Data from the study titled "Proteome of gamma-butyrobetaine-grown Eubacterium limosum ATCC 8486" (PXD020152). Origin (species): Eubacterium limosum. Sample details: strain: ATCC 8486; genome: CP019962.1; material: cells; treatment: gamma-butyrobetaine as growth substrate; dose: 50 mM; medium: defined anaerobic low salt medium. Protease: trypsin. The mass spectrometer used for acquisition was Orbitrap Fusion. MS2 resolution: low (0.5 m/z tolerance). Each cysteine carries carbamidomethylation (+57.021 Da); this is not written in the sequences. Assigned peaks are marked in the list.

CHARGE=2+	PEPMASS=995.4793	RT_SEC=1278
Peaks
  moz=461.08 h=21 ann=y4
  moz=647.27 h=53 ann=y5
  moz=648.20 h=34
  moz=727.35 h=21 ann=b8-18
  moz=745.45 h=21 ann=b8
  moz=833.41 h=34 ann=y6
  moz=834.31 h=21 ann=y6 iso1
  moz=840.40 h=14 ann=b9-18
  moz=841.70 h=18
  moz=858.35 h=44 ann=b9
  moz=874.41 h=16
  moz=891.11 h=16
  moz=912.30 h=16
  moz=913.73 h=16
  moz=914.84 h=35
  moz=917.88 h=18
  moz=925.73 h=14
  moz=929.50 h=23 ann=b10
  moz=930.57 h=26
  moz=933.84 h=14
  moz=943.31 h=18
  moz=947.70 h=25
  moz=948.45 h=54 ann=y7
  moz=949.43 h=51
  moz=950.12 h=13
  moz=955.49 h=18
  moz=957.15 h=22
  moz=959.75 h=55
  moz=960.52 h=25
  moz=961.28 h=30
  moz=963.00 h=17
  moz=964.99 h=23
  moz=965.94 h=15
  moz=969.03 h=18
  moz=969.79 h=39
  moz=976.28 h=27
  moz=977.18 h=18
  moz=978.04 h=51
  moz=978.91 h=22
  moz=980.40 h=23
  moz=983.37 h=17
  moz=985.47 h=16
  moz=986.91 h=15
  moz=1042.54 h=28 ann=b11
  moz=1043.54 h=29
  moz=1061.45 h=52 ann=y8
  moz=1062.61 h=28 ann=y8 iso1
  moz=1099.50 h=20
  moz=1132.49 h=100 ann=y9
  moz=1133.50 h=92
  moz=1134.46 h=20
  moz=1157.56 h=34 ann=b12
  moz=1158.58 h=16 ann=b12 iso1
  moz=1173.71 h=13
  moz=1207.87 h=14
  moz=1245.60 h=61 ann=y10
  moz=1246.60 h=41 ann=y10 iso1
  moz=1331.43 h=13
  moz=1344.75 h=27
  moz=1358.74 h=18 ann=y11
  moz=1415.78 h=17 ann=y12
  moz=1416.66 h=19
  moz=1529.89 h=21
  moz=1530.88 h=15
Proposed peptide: MAVGESGLIALDWWN[Deamidated]GNR (prob. 80%); alternatively MAVGESGLIALDWWNGN[Deamidated]R (prob. 15%)
Positional isomers that this scan does not fully resolve.
Source protein: Ribulokinase (araB, A0AAC9QUT7); Protein positions: 371-388; Protein's organism: Eubacterium limosum; Observed mass: 1988.944 Da